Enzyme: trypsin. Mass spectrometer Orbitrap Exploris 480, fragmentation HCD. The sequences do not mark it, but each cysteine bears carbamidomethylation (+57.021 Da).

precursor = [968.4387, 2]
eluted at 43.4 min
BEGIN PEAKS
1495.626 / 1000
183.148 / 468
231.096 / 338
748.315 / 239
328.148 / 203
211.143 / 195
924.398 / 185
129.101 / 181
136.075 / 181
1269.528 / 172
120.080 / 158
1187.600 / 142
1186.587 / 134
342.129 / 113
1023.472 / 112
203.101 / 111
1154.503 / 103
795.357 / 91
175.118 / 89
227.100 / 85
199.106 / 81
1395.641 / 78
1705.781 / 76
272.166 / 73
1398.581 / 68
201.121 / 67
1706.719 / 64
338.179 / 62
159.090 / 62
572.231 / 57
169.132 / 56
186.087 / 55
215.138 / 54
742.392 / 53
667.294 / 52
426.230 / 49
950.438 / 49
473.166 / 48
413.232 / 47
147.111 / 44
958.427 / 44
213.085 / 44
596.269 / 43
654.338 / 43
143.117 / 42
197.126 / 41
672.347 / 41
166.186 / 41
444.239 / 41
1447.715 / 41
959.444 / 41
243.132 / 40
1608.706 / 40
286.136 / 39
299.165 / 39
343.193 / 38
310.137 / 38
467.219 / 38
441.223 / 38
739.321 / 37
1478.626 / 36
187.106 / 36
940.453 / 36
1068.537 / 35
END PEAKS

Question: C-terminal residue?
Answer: R = arginine.

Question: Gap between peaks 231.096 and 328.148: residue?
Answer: Measured gap 97.052 versus residue mass 97.053: a match to proline (P).

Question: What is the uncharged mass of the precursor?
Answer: Subtract 1.00728 from the m/z and multiply the result by 2: 1934.863 Da.

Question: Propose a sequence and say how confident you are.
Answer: TEPIPEDMVEQAEEYR
Confidence: almost certain, 99%

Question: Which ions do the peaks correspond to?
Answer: 136.075: immonium Y | 175.118: y1 | 183.148: PI-CO internal | 199.106: EP-CO internal | 203.101: a2 | 211.143: PI internal | 213.085: b2-H2O | 227.100: EP internal | 231.096: b2 | 310.137: b3-H2O | 328.148: b3 | 338.179: y2 | 342.129: PED internal | 467.219: y3 | 473.166: PEDM internal | 572.231: PEDMV internal | 596.269: y4 | 667.294: y5 | 748.315: y12(2+) | 795.357: y6 | 924.398: y7 | 1023.472: y8 | 1154.503: y9 | 1269.528: y10 | 1398.581: y11 | 1495.626: y12 | 1608.706: y13